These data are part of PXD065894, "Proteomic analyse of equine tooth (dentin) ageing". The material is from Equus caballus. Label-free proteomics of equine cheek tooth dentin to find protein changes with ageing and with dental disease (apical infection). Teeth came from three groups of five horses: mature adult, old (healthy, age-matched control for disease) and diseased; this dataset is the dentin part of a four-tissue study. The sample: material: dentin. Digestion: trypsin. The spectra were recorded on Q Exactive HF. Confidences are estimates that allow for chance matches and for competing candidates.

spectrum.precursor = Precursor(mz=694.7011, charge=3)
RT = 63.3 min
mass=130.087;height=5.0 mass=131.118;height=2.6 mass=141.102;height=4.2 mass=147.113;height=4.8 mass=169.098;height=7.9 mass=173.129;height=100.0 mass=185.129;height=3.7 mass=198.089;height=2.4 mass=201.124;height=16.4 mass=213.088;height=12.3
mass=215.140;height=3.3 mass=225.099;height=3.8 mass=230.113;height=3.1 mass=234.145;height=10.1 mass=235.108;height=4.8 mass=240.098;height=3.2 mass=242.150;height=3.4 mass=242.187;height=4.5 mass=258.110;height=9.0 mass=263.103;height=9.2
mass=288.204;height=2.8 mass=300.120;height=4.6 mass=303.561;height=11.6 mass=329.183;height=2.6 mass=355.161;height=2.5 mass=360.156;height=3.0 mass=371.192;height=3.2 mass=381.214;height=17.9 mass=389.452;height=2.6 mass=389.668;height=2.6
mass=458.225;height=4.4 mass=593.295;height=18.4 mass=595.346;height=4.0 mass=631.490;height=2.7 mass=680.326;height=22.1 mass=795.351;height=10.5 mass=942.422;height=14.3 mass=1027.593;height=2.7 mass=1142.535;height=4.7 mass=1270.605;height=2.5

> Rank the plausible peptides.
SLQEIKLQSLFDSPDFSK
Probability: 99%
Other contenders: none close

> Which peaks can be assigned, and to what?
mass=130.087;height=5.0 [y1-NH3] mass=131.118;height=2.6 [unassigned] mass=141.102;height=4.2 [unassigned] mass=147.113;height=4.8 [y1] mass=169.098;height=7.9 [unassigned] mass=173.129;height=100.0 [a2] mass=185.129;height=3.7 [unassigned] mass=198.089;height=2.4 [unassigned] mass=201.124;height=16.4 [b2] mass=213.088;height=12.3 [internal-PD]
mass=215.140;height=3.3 [unassigned] mass=225.099;height=3.8 [unassigned] mass=230.113;height=3.1 [internal-QE-CO] mass=234.145;height=10.1 [y2] mass=235.108;height=4.8 [internal-FS] mass=240.098;height=3.2 [internal-QE-H2O] mass=242.150;height=3.4 [internal-LQ] mass=242.187;height=4.5 [internal-IK] mass=258.110;height=9.0 [internal-QE] mass=263.103;height=9.2 [internal-FD]
mass=288.204;height=2.8 [unassigned] mass=300.120;height=4.6 [internal-DSP] mass=303.561;height=11.6 [unassigned] mass=329.183;height=2.6 [b3] mass=355.161;height=2.5 [unassigned] mass=360.156;height=3.0 [internal-PDF] mass=371.192;height=3.2 [internal-LQE] mass=381.214;height=17.9 [y3] mass=389.452;height=2.6 [unassigned] mass=389.668;height=2.6 [y7-NH3²⁺]
mass=458.225;height=4.4 [b4] mass=593.295;height=18.4 [y5] mass=595.346;height=4.0 [unassigned] mass=631.490;height=2.7 [unassigned] mass=680.326;height=22.1 [y6] mass=795.351;height=10.5 [y7] mass=942.422;height=14.3 [y8] mass=1027.593;height=2.7 [unassigned] mass=1142.535;height=4.7 [y10] mass=1270.605;height=2.5 [y11]

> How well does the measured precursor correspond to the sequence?
Against the calculated m/z of 694.6966, the error is +6.4 ppm.

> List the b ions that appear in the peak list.
b2, b3 and b4.

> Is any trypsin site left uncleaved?
1 (after K6).

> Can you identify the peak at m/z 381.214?
m/z 381.214 is y3: the last 3 residues (FSK), charge 1+.